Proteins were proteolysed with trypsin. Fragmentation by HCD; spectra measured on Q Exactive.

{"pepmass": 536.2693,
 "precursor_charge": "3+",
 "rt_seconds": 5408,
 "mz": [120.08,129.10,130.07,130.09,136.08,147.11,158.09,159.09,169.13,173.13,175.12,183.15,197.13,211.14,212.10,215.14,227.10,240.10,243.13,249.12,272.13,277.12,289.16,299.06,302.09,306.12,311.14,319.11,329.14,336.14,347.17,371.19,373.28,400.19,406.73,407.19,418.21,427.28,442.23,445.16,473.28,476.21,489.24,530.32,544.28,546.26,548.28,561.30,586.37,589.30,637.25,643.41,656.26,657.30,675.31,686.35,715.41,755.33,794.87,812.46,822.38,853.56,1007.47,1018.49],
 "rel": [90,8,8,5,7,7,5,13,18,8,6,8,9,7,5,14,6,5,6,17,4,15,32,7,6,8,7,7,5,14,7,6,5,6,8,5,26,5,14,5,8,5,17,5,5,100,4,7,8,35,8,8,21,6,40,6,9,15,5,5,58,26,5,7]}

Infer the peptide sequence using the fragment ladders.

Converting the precursor at m/z 536.2693 (3+) to neutral mass gives 1605.786 Da.

y series | from C-terminus | start H2O + H+ (19.018):
y1 175.12: +156.10 = R
y? 289.16: +114.04 = tentatively N, or G + G
y? 418.21: +129.05 = E
y? 489.24: +71.03 = A
y? 546.26: +57.02 = G
y? 675.31: +129.05 = E
y? 822.38: +147.07 = F
y? 1018.49: +196.11 = possibly P + V
Between the last y ion and the whole peptide (MH+): 588.30 = unidentified residues

Start at 1.007 (a proton) and follow the b series from the N-terminus:
b2 243.13: +242.12 = possibly E + L/I, or K + N
b3 371.19: +128.06 = Q
b4 442.23: +71.04 = A
b5 589.30: +147.07 = F
b6 686.35: +97.05 = P

Joining the ladders at b 686.35 and y 822.38: 99.07 = V

Reading, N- to C-terminus: [242.12]QAFPVFEGAE[114.04]R (unresolved stretches are given as masses).

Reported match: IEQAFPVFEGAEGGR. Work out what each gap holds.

IE accounts for the 242.12 gap (calc. 242.127).
GG accounts for the 114.04 gap (calc. 114.043).
Whole peptide: calculated 1605.779 Da, measured 1605.786.

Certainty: confident
Identified fragments: 120.08 -> imm F; 158.09 -> y1-NH3; 169.13 -> int. PV-CO; 175.12 -> y1; 197.13 -> int. PV; 215.14 -> a2; 243.13 -> b2; 249.12 -> int. FE-CO; 272.13 -> y3-NH3; 277.12 -> int. FE; 289.16 -> y3; 311.14 -> int. EQA-H2O; 329.14 -> int. EQA; 347.17 -> int. QAF; 371.19 -> b3; 400.19 -> y4-H2O; 418.21 -> y4; 442.23 -> b4; 489.24 -> y5; 546.26 -> y6; 561.30 -> a5; 589.30 -> b5; 657.30 -> y7-H2O; 675.31 -> y7; 686.35 -> b6; 822.38 -> y8; 1018.49 -> y10